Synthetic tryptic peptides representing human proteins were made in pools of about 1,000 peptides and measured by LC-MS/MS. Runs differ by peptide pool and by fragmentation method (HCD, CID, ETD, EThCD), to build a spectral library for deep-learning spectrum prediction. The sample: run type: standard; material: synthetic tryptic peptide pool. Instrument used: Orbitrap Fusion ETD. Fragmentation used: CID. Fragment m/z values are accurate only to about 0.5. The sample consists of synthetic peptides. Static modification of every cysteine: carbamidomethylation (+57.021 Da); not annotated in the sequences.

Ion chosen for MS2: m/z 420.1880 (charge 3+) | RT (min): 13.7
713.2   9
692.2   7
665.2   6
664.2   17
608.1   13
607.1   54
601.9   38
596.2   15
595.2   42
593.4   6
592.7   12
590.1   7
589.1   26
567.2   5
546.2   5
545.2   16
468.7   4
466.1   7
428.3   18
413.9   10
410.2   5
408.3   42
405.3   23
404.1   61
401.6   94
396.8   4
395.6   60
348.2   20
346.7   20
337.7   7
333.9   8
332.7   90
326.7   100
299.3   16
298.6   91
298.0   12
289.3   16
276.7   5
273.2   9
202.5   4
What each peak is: y3 2+ 202.5, b6-H2O 2+ 289.3, b6 2+ 298.0, y5 2+ 332.7, b7-H2O 2+ 337.7, b7 2+ 346.7, y3 404.1, y3 13C 405.3, b8 2+ 428.3, b5 466.1, y4 567.2, b6 595.2, b6 13C 596.2, y5 664.2, y5 13C 665.2, b7 692.2
Putative peptide: AHAGEEPYPCK (fairly high, 90%)
Monoisotopic mass: 1257.5448 Da; Precursor error: -2.1 ppm; Bonds covered: 4 of 10; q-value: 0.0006; Neutral mass: 1257.542 Da; Stretches of unproven order: A1-E5, P9-K11